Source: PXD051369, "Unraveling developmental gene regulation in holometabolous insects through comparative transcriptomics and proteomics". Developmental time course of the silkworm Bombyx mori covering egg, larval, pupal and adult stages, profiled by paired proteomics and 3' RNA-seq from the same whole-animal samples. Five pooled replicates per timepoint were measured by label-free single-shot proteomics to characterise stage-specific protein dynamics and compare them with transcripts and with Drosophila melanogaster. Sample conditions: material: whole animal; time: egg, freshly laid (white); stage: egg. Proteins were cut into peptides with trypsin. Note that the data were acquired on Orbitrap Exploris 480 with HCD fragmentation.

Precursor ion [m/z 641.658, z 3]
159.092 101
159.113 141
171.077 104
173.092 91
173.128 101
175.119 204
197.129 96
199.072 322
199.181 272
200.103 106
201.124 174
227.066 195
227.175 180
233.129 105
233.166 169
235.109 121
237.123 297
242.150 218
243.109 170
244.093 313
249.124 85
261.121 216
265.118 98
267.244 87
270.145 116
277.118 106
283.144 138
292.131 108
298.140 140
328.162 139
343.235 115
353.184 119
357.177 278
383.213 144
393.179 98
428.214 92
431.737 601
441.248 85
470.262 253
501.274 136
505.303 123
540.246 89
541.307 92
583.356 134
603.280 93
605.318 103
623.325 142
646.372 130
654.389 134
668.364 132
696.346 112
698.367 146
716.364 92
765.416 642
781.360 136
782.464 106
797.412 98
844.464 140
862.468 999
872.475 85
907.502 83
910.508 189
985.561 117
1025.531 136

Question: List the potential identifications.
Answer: TYQFTSAVYPPYGTSIK
Match confidence: 99%

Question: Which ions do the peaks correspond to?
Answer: 237.123 a2, 265.118 b2, 383.213 y7++, 393.179 b3, 431.737 y8++, 505.303 y5, 540.246 b4, 603.280 internal-PPYGTS, 668.364 y6, 765.416 y7, 781.360 b7-H2O, 844.464 y8-H2O, 862.468 y8, 1025.531 y9

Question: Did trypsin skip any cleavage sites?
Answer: Missed sites: 0.